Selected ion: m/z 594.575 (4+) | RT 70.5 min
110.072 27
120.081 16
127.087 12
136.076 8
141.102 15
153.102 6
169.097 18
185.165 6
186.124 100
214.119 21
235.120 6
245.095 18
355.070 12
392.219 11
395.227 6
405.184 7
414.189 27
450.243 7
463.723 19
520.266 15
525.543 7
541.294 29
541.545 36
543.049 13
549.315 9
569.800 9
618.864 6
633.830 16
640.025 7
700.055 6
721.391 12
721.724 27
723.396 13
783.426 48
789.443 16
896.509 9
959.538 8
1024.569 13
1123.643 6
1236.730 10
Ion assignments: y3 +FQR = 450.243, y4 +V = 549.315, y6 +PH = 783.426, y6++ = 392.219, y7 +L = 896.509, y8 +Q = 1024.569, y9 +V = 1123.643, y10 +L = 1236.730, y10++ = 618.864, y17++ = 959.538, y17+++ = 640.025, y19+++ +PM[Oxidation] = 721.391, y19++++ = 541.294, b2 +NV = 214.119, a2 = 186.124, int(PH) = 235.120, int(PM[Oxidation]) = 245.095, immonium H = 110.072, immonium F = 120.081, y19++++ isotope = 541.545, y19+++ isotope = 721.724
Ranking:
#1 NVPM[Oxidation]TGSISHVLVQLPHVFQR | 0.90
Molecular formula: C106H171N31O29S; Monoisotopic mass: 2374.2580 Da; Source protein: U3 small nucleolar RNA-associated protein 25 homolog (UTP25, Q68CQ4); Species: Homo sapiens; Observed mass: 2374.271 Da; Residues the ladder does not order: N1-V2, P3-M4, T5-V11, P16-H17, F19-R21

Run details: Biological source: Homo sapiens. Sample conditions: extract: diGly (K-epsilon-GG) ubiquitin remnant enrichment; method: triplex SILAC (light/medium/heavy), basic reversed-phase fractionation, Q Exactive; silac mix: light DMSO, medium lenalidomide 1 uM, heavy lenalidomide 10 uM; fraction: 3. Proteolytic enzyme: trypsin. Fragmentation method: HCD.